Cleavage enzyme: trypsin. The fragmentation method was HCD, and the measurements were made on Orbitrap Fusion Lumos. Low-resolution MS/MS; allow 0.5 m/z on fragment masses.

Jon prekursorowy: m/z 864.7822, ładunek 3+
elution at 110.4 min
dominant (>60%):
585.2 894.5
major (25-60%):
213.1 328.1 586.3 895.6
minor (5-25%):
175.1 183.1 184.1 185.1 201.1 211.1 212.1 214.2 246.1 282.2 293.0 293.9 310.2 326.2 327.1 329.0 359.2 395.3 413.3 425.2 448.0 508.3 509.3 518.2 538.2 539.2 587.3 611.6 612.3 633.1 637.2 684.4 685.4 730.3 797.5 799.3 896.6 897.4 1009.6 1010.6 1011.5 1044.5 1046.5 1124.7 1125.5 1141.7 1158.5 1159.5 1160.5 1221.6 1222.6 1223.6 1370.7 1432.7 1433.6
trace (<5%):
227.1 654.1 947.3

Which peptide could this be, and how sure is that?
VLLSICSLLCDPNPDDPLVPEIAR
P(correct): 99%

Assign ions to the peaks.
175.1 is y_1, 185.1 is a_2, 213.1 is b_2, 246.1 is y_2, 326.2 is b_3, 359.2 is y_3, 395.3 is b_4-H2O, 413.3 is b_4, 448.0 is y_8++, 508.3 is b_5-H2O, 585.2 is y_5, 586.3 is y_5 M+1, 611.6 is y_11++, 684.4 is y_6, 685.4 is y_6 M+1, 797.5 is y_7, 894.5 is y_8, 1009.6 is y_9, 1124.7 is y_10, 1221.6 is y_11, 1432.7 is y_13, 1433.6 is y_13 M+1

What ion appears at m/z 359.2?
m/z 359.2, ion y_3, the last 3 residues (IAR), charge 1+.

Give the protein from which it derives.
Ubiquitin-conjugating enzyme E2 D2 (UBE2D2, P62837), residues 102 to 125; number of other genes with the same peptide: 1.